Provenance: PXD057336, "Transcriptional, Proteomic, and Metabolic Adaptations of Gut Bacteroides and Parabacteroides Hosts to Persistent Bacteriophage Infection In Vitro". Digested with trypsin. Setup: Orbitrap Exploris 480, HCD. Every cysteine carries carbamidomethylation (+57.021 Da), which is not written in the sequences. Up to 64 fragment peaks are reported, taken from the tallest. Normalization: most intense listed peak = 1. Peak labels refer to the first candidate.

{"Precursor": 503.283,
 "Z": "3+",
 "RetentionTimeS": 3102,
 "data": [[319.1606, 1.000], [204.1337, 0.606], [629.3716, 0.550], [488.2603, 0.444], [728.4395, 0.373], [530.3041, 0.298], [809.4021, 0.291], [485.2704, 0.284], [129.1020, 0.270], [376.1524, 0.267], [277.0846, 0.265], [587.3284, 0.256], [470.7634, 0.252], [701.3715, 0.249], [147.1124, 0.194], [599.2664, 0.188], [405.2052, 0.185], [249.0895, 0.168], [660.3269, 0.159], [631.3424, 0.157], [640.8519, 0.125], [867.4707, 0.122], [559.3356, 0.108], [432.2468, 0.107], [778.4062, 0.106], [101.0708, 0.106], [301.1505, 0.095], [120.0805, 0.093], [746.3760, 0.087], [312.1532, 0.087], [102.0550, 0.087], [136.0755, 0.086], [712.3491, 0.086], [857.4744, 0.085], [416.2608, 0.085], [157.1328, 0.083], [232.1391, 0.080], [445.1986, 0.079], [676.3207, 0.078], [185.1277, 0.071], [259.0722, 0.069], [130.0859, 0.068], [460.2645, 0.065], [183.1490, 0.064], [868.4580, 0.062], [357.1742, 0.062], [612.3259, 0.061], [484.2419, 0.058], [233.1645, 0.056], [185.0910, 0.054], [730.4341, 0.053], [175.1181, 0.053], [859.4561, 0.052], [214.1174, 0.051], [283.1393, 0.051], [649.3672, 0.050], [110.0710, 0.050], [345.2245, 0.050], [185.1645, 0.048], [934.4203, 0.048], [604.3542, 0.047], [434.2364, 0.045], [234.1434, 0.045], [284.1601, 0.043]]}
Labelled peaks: 175.1181 is y1+, 232.1391 is y2+, 345.2245 is y3+, 416.2608 is y4+, 640.8519 is y13++, 102.0550 is immonium E
Peptide: LNPRPGASLGEAIGR
Estimated confidence: good, 90%
Other contenders: none close
Modifications: none; Calculated mass: 1506.8267 Da; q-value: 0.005
Probably mixed in: RYPAVNPIDSYSK/3 at m/z 503.93, with 147.1124 is y1+, 234.1434 is y2+, 488.2603 is b4+, 587.3284 is b5+, 599.2664 is y5+, 701.3715 is b6+, 712.3491 is y6+, 809.4021 is y7+